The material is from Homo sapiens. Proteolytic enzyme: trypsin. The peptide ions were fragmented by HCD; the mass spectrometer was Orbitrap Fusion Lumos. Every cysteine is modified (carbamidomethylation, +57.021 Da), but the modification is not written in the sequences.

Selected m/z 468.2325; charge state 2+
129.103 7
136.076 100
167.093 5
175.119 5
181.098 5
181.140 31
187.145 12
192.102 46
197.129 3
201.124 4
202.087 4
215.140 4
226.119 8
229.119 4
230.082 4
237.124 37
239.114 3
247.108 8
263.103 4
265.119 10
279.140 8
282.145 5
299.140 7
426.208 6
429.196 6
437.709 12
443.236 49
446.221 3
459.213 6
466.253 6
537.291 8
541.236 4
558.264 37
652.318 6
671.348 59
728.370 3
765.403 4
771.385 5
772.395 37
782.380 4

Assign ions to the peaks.
y1	181.140
y3	443.236
y4	558.264
y5	671.348
y6	772.395
b2	265.119
y2-17	279.140
y3-17	426.208
y4-17	541.236
b2-18	247.108
a2	237.124
TL-28 internal	187.145
TL-18 internal	197.129
LD-28 internal	201.124
TL internal	215.140
LD internal	229.119
DF internal	263.103
imm(Y)	136.076

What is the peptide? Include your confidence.
YTLDFDR(+6.02)
How sure: secure, 99%
Runners-up: none

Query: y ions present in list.
y1, y3, y4, y5 and y6.

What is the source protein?
Aggrecan core protein (ACAN, P16112), residues 164 to 170.

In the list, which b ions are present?
b2.